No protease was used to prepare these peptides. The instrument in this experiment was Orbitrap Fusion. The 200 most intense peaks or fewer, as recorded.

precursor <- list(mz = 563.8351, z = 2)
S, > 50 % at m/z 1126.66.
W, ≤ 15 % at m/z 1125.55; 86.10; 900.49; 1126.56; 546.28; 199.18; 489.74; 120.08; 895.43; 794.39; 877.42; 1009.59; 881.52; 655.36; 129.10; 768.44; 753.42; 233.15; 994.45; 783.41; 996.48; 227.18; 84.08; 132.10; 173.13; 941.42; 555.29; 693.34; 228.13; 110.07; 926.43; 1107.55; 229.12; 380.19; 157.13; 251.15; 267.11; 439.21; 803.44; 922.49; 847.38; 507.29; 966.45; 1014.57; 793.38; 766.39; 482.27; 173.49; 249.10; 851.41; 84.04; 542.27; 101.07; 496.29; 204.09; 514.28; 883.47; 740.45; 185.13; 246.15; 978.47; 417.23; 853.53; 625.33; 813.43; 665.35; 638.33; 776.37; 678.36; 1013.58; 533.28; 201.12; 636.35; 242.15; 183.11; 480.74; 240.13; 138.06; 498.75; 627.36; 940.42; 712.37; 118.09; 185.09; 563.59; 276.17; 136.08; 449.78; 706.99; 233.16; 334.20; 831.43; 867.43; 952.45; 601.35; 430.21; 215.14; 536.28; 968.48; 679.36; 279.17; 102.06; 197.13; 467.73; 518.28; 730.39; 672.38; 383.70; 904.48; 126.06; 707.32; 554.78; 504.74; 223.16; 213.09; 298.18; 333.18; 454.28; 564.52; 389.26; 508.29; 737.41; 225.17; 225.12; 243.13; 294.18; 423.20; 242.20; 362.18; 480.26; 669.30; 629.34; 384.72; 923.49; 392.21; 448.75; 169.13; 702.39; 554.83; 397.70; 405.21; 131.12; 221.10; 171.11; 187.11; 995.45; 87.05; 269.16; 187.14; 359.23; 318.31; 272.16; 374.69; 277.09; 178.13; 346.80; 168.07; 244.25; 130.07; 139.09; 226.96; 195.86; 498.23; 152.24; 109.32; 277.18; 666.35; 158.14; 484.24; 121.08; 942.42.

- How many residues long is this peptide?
  9 residues long.

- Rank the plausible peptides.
  LLFKEHLQV, probability 0.99

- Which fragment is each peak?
  1126.66 precursor, 86.10 immonium L/I, 900.49 y7, 199.18 a2, 120.08 immonium F, 1009.59 b8, 881.52 b7, 768.44 b6, 753.42 y6, 227.18 b2, 84.08 immonium K-NH3, 228.13 y2-H2O, 110.07 immonium H, 229.12 y2-NH3, 380.19 EHL internal, 84.04 immonium E-H2O, 542.27 FKEH internal, 101.07 immonium Q, 496.29 y4, 883.47 y7-NH3, 740.45 a6, 246.15 y2, 853.53 a7, 625.33 y5, 1013.58 y8, 240.13 y4-NH3++, 118.09 y1, 102.06 immonium E, 389.26 LFK internal, 508.29 KEHL internal, 362.18 EHL-H2O internal, 384.72 b6++, 554.83 precursor-H2O++, 405.21 FKE internal, 359.23 y3, 121.08 immonium F 13C
Probably co-isolated: RIM[Oxidation]EFTTTL (2+, m/z 564.29): 132.10 y1, 233.15 y2, 334.20 y3, 417.23 b3, 693.34 b5, 794.39 b6, 895.43 b7, 996.48 b8